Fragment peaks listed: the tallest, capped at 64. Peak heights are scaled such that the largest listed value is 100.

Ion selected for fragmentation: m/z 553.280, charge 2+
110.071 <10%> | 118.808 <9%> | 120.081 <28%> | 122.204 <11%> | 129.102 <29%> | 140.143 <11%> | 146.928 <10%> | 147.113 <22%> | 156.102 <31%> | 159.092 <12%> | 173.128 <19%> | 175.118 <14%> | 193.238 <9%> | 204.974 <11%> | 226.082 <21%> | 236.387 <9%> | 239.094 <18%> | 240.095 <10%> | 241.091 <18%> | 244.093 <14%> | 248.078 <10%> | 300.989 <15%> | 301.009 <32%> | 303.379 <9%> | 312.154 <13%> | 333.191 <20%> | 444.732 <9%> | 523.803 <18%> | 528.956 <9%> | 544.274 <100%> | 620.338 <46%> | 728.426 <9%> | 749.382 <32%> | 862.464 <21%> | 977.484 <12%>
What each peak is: 147.113 y1 | 333.191 y2 | 620.338 y4 | 749.382 y5 | 862.464 y6 | 977.484 y7 | 244.093 b2 | 129.102 y1-H2O | 226.082 b2-H2O | 544.274 precursor-H2O^2+ | 159.092 imm(W)
Candidate peptides:
- QDLESK(lac)WK, probability 0.90
Chemical formula: C49H76N12O17
Explained intensity: 49%
Protein match: Calcium-transporting ATPase (LOC113212421, A0A6J1T0Z0)

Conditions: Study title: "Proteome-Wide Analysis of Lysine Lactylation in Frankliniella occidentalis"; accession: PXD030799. Species: Frankliniella sp. BIOUG14947-G11. Experimental condition: material: whole insect; extract: anti-lactyllysine immunoaffinity enrichment. enzyme=trypsin. Mass spectrometer: Q Exactive HF. Fragmentation method: HCD.